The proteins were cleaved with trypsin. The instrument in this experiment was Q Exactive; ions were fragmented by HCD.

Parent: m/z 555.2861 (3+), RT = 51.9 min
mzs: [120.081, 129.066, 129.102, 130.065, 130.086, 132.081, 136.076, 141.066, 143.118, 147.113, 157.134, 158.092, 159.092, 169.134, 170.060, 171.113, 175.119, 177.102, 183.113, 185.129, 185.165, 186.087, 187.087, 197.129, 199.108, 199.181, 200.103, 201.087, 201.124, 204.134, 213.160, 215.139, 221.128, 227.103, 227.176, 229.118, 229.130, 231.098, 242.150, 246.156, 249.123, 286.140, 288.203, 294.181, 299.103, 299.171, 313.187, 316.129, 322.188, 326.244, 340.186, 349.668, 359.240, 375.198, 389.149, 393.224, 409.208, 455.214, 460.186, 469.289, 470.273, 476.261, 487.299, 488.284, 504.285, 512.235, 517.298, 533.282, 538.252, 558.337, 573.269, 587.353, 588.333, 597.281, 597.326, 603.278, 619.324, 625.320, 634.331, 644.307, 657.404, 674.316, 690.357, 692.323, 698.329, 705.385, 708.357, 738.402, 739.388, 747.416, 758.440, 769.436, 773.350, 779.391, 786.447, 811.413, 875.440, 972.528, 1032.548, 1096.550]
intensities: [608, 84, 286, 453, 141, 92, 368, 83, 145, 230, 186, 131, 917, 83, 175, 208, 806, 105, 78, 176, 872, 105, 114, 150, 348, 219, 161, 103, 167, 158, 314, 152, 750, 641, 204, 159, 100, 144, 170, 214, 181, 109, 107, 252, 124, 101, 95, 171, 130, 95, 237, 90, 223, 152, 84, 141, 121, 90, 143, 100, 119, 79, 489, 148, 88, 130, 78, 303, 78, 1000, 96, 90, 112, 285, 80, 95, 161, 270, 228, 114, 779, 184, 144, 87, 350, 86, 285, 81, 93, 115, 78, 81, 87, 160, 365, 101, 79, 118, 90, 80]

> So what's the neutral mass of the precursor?
Applying (m/z − 1.00728) × 3 yields 1662.836 Da.

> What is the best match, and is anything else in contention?
TFSDLGAWEVAQLAR (very strong)

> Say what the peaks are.
y5+ = 558.337, imm. W = 159.092, y1+ = 175.119, y6+ = 657.404, a2+ = 221.128, imm. F = 120.081, y4+ = 487.299, y7+ = 786.447, y3+ = 359.240, y2+ = 246.156, b7-H2O+ = 674.316, b2+ = 249.123, internal LGA = 242.150, y1-NH3+ = 158.092, y4-NH3+ = 470.273, y8+ = 972.528, internal DLG = 286.140, internal VAQ = 299.171, y2-NH3+ = 229.130, y4-H2O+ = 469.289, b6-H2O+ = 603.278, internal AQL = 313.187, b7+ = 692.323

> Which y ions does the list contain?
y1, y2, y3, y4, y5, y6, y7 and y8.

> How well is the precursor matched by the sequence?
Against the calculated m/z of 555.2861, the error is -0.1 ppm.

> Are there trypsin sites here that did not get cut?
Missed sites: 0.